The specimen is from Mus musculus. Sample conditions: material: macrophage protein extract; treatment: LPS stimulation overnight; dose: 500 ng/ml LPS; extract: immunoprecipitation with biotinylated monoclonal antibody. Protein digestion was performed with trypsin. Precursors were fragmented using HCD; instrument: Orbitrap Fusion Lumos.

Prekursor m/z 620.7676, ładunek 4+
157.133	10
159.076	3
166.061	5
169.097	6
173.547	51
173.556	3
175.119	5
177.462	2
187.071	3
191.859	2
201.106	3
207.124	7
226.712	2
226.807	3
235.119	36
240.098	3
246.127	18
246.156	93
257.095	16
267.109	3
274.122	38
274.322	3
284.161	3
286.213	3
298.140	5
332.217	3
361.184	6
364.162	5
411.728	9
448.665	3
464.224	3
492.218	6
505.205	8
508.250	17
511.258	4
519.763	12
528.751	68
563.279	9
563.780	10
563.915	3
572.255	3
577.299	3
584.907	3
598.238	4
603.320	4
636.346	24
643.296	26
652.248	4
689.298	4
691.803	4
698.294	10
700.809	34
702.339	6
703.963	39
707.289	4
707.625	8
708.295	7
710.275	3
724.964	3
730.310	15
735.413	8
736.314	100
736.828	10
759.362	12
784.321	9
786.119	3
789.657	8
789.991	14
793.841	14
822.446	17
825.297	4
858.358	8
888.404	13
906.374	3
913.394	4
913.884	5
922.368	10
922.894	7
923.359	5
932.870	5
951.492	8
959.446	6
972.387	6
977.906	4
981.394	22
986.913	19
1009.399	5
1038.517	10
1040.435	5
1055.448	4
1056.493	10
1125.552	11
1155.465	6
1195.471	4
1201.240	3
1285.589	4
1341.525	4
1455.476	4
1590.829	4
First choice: LC(cam)PHEQEDADC(cam)SSESVKFDAR
Match confidence: confident
Runners-up: none in contention
Precursor mass error: +1.3 ppm | Cleavages seen: 18 of 20 | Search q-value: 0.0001 | Protein: Macrophage scavenger receptor types I and II (Msr1, P30204) | Measured neutral mass: 2479.041 Da | Stretches of unproven order: H4-Q6
Fragment ions: DA-CO internal at 159.076; y1 at 175.119; DA internal at 187.071; PH-CO internal at 207.124; PH internal at 235.119; a2 at 246.127; y2 at 246.156; HE internal at 267.109; b2 at 274.122; y3 at 361.184; PHE internal at 364.162; y7²⁺ at 411.728; PHEQ internal at 492.218; b8²⁺ at 505.205; y4 at 508.250; y9²⁺ at 519.763; y10²⁺ at 563.279; y10²⁺ isotope at 563.780; b10²⁺ at 598.238; y5 at 636.346; y11²⁺ at 643.296; y12-H2O²⁺ at 691.803; y12²⁺ at 700.809; y18³⁺ at 703.963; b18³⁺ at 707.289; b18³⁺ isotope at 707.625; y6 at 735.413; y20³⁺ at 789.657; y20³⁺ isotope at 789.991; y14²⁺ at 793.841; y7 at 822.446; y15²⁺ at 858.358; y16-H2O²⁺ at 913.394; y16-NH3²⁺ at 913.884; y8 at 951.492; b17-H2O²⁺ at 977.906; b8 at 1009.399; y9 at 1038.517; y18²⁺ at 1055.448; y10 at 1125.552; b10 at 1195.471; y11 at 1285.589